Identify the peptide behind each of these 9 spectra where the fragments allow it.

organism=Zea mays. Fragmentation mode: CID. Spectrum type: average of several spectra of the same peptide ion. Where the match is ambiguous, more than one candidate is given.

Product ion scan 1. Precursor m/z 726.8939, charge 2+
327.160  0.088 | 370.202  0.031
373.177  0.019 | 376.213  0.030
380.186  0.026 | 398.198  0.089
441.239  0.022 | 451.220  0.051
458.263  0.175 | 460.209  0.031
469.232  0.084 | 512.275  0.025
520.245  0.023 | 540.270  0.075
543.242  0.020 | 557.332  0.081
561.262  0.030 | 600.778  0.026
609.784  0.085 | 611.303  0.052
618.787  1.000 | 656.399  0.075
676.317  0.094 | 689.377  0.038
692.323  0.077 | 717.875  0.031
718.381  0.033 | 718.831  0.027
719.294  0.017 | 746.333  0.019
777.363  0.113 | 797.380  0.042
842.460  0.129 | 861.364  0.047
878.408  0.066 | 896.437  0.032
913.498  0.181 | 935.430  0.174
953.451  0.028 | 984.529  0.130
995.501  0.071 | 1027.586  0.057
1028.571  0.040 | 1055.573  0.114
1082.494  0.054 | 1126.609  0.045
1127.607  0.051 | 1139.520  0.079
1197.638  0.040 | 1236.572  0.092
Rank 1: PSAAAAAADAVVPVSR
How sure: 99%
Other contenders: nothing close
Modified residues: none
Order not fixed by the main ion series: P1-A3, D9-A10, P13-R16
Peak identities: 327.160 -> b4, 370.202 -> a5, 380.186 -> b5-H2O, 398.198 -> b5, 441.239 -> y4-NH3, 451.220 -> b6-H2O, 458.263 -> y4, 469.232 -> b6, 512.275 -> a7, 540.270 -> b7, 557.332 -> y5, 611.303 -> b8, 656.399 -> y6, 717.875 -> parent-H2O^2, 718.381 -> parent-NH3^2, 797.380 -> b10, 842.460 -> y8, 896.437 -> b11, 913.498 -> y9, 984.529 -> y10, 995.501 -> b12, 1055.573 -> y11, 1126.609 -> y12, 1127.607 -> y12 isotope, 1197.638 -> y13

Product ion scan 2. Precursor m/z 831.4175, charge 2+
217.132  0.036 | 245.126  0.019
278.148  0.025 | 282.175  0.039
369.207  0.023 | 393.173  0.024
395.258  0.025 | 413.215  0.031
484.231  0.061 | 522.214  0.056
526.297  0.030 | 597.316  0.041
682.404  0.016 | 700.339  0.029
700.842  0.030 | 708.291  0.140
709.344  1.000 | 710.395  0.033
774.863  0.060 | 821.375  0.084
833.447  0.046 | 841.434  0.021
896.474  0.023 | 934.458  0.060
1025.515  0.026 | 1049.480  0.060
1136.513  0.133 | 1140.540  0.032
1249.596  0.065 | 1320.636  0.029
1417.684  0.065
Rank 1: LMPALSDLLWEDMK
How sure: 99%
Other contenders: nothing close
Modified residues: none
Order not fixed by the main ion series: M13-K14
Peak identities: 217.132 -> a2, 245.126 -> b2, 278.148 -> y2, 282.175 -> PAL internal, 369.207 -> PALS internal, 393.173 -> y3, 413.215 -> b4, 484.231 -> PALSD internal, 522.214 -> y4, 526.297 -> b5, 597.316 -> PALSDL internal, 700.339 -> y12-H2O^2, 700.842 -> y12-H2O^2 isotope, 708.291 -> y5, 709.344 -> y12^2, 774.863 -> y13^2, 821.375 -> y6, 841.434 -> b8, 934.458 -> y7, 1049.480 -> y8, 1136.513 -> y9, 1249.596 -> y10, 1320.636 -> y11, 1417.684 -> y12

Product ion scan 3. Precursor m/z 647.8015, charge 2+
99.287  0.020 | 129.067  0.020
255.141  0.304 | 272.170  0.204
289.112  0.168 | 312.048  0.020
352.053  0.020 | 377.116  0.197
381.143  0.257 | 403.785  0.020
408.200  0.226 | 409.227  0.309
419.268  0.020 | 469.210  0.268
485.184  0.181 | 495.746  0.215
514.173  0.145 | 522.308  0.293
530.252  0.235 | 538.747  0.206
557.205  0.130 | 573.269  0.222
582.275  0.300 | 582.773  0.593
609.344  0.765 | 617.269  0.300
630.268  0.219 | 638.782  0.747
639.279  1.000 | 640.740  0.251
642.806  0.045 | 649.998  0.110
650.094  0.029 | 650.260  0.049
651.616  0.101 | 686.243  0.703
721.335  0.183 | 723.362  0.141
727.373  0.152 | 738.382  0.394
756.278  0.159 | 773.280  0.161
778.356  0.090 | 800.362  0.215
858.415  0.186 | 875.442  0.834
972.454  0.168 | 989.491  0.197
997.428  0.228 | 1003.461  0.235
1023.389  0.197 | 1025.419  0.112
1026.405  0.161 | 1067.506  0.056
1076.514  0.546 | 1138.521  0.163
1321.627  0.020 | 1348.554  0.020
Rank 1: MSSNHESLHPR
How sure: 99%
Other contenders: nothing close
Modified residues: none
Order not fixed by the main ion series: P10-R11
Peak identities: 255.141 -> y2-NH3, 272.170 -> y2, 289.112 -> SSN internal, 381.143 -> NHE internal, 409.227 -> y3, 522.308 -> y4, 530.252 -> y9-NH3^2, 557.205 -> b5, 573.269 -> y10-H2O^2, 582.275 -> y10^2, 609.344 -> y5, 638.782 -> parent-H2O^2, 639.279 -> parent-NH3^2, 686.243 -> b6, 738.382 -> y6, 773.280 -> b7, 858.415 -> y7-NH3, 875.442 -> y7, 972.454 -> y8-NH3, 989.491 -> y8, 1076.514 -> y9

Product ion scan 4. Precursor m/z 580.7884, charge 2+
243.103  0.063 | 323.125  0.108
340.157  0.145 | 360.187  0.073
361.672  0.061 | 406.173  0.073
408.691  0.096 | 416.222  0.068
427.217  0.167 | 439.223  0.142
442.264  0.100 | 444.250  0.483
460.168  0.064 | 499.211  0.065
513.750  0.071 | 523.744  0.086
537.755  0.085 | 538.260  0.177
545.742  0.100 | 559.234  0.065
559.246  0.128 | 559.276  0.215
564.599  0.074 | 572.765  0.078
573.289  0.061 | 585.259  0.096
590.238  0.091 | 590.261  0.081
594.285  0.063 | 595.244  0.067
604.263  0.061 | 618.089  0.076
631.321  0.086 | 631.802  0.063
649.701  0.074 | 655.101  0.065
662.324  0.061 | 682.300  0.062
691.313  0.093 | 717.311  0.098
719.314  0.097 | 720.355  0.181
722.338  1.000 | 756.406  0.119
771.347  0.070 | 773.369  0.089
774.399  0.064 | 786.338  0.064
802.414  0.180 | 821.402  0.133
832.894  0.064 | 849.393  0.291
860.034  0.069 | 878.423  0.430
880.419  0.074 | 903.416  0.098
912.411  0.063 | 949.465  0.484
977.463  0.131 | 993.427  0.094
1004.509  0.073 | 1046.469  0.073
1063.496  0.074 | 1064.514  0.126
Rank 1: PNAGVYDPATR
How sure: 99%
Other contenders: nothing close
Modified residues: none
Order not fixed by the main ion series: P8-R11
Peak identities: 243.103 -> NAG internal, 340.157 -> b4, 361.672 -> y6^2, 439.223 -> b5, 444.250 -> y4, 523.744 -> y10-NH3^2, 559.276 -> y5, 585.259 -> b6-NH3, 717.311 -> b7, 722.338 -> y6, 821.402 -> y7, 878.423 -> y8, 949.465 -> y9, 1046.469 -> y10-NH3, 1063.496 -> y10

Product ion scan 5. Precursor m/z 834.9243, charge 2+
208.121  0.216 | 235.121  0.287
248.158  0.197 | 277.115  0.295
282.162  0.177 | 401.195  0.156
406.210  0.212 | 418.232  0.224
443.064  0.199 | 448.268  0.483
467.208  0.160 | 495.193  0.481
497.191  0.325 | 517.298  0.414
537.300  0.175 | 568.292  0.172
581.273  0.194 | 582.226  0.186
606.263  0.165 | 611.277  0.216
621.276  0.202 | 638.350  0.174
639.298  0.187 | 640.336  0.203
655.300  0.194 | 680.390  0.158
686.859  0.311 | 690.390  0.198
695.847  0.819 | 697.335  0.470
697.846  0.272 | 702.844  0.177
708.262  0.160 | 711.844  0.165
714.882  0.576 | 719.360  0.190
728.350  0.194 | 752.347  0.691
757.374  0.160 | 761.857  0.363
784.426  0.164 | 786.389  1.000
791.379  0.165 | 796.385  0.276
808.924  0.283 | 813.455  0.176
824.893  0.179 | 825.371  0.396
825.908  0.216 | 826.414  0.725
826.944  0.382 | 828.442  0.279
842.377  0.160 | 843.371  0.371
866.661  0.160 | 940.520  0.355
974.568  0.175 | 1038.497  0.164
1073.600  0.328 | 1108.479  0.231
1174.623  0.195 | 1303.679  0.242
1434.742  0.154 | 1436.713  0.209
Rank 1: PHMESFLHEISLTK
How sure: 99%
Other contenders: nothing close
Modified residues: none
Order not fixed by the main ion series: S11-L12
Peak identities: 235.121 -> b2, 248.158 -> y2, 448.268 -> y4, 495.193 -> b4, 582.226 -> b5, 611.277 -> b10^2, 690.390 -> y6, 761.857 -> b13^2, 786.389 -> y13^2, 825.908 -> parent-H2O^2, 826.414 -> parent-NH3^2, 842.377 -> b7, 940.520 -> y8, 1108.479 -> b9, 1174.623 -> y10, 1303.679 -> y11, 1434.742 -> y12

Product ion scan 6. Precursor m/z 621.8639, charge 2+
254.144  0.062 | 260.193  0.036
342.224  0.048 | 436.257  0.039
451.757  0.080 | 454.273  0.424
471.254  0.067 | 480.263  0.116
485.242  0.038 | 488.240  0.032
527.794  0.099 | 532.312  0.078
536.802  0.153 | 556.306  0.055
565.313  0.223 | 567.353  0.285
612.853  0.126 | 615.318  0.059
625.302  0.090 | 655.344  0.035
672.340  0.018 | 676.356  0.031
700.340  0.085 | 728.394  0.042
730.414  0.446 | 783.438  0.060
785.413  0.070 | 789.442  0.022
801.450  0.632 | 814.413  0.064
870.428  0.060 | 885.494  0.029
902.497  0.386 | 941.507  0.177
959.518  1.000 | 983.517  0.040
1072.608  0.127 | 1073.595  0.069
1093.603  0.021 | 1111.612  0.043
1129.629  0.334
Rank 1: LGLGTAYLHGLK
How sure: 99%
Other contenders: nothing close
Modified residues: none
Order not fixed by the main ion series: H9-G10, L11-K12
Peak identities: 260.193 -> y2, 436.257 -> y4-H2O, 451.757 -> y8^2, 454.273 -> y4, 471.254 -> y9-H2O^2, 480.263 -> y9^2, 485.242 -> AYLH internal, 527.794 -> y10-H2O^2, 536.802 -> y10^2, 556.306 -> y11-H2O^2, 565.313 -> y11^2, 567.353 -> y5, 612.853 -> parent-H2O^2, 676.356 -> b7, 730.414 -> y6, 789.442 -> b8, 801.450 -> y7, 902.497 -> y8, 941.507 -> y9-H2O, 959.518 -> y9, 983.517 -> b10, 1072.608 -> y10, 1073.595 -> y10 isotope, 1111.612 -> y11-H2O, 1129.629 -> y11

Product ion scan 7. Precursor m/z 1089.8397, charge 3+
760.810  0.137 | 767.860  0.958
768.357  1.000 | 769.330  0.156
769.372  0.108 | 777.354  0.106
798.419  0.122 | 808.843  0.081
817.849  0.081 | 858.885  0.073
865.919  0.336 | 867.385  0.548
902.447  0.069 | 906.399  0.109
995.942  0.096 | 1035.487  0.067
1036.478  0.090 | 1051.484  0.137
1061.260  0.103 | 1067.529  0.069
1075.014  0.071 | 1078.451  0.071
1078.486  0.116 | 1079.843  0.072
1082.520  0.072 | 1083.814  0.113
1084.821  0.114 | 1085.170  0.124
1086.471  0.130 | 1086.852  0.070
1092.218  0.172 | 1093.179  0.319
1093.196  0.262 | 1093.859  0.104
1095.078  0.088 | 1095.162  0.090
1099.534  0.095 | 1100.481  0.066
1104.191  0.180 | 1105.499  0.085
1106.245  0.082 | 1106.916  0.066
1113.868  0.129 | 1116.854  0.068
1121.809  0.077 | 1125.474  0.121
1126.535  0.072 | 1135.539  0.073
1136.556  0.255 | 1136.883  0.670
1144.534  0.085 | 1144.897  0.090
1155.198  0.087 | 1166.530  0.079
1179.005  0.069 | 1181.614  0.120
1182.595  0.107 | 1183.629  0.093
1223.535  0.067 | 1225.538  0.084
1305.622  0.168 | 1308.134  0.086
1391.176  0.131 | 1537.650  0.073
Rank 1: LMDYGFHAPTMSWPVPGTLM[Oxidation]IEPTESESK
How sure: 60%
Other contenders: nothing close
Peak identities: 767.860 -> y14^2, 768.357 -> y14^2 isotope, 769.330 -> b13^2, 777.354 -> y7, 808.843 -> b14-H2O^2, 817.849 -> b14^2, 865.919 -> y16^2, 867.385 -> b15^2, 906.399 -> y8, 1051.484 -> b19^2, 1083.814 -> parent-H2O^3, 1537.650 -> b13

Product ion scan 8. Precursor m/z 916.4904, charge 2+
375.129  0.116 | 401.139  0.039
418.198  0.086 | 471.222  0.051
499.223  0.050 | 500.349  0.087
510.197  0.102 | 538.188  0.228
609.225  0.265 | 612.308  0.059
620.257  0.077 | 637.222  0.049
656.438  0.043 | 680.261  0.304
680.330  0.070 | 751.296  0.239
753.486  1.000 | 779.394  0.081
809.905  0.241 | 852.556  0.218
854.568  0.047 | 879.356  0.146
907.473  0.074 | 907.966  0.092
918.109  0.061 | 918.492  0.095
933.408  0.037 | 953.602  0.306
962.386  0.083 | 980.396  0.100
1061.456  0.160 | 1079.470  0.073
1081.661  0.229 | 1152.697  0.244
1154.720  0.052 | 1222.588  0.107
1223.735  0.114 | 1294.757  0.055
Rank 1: MDQYAAAQTVPGVLVLR
How sure: 99%
Other contenders: nothing close
Modified residues: none
Order not fixed by the main ion series: M1-Q3, G12-V13, L14-R17
Peak identities: 375.129 -> b3, 500.349 -> y4, 510.197 -> a4, 538.188 -> b4, 609.225 -> b5, 656.438 -> y6, 680.261 -> b6, 751.296 -> b7, 753.486 -> y7, 852.556 -> y8, 879.356 -> b8, 907.473 -> parent-H2O^2, 907.966 -> parent-NH3^2, 953.602 -> y9, 962.386 -> b9-H2O, 980.396 -> b9, 1061.456 -> b10-H2O, 1079.470 -> b10, 1081.661 -> y10, 1152.697 -> y11, 1223.735 -> y12, 1294.757 -> y13

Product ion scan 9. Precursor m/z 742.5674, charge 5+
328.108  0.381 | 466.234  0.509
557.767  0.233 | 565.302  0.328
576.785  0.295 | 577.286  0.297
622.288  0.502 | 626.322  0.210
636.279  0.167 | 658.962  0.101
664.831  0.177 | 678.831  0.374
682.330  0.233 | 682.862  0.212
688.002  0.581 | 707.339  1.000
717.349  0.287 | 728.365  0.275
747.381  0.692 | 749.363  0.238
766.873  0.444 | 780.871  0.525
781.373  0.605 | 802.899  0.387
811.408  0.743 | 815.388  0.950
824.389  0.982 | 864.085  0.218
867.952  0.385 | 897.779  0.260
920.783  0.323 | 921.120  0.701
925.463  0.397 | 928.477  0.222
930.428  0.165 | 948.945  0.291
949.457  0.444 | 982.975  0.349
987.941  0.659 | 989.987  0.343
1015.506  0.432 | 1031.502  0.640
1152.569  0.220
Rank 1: PTHYHILHDEIGFSPDDLQELVHSLSYVYQR
How sure: 99%
Other contenders: nothing close
Modified residues: none
Order not fixed by the main ion series: P1-H5, L7-D9, Y29-R31
Peak identities: 328.108 -> PDD internal, 466.234 -> y3, 557.767 -> b9^2, 565.302 -> y4, 576.785 -> y9^2, 577.286 -> y9^2 isotope, 622.288 -> b10^2, 626.322 -> y10^2, 636.279 -> b5, 658.962 -> b17^3, 678.831 -> b11^2, 682.862 -> y11^2, 688.002 -> y17^3, 707.339 -> b12^2, 728.365 -> y5, 747.381 -> y12^2, 749.363 -> b6, 780.871 -> b13^2, 781.373 -> b13^2 isotope, 802.899 -> y13-NH3^2, 811.408 -> y13^2, 815.388 -> y6, 824.389 -> b14^2, 867.952 -> y14^2, 925.463 -> y15^2, 928.477 -> y7, 930.428 -> b16^2, 982.975 -> y16^2, 987.941 -> b17^2, 1015.506 -> y8, 1031.502 -> y17^2, 1152.569 -> y9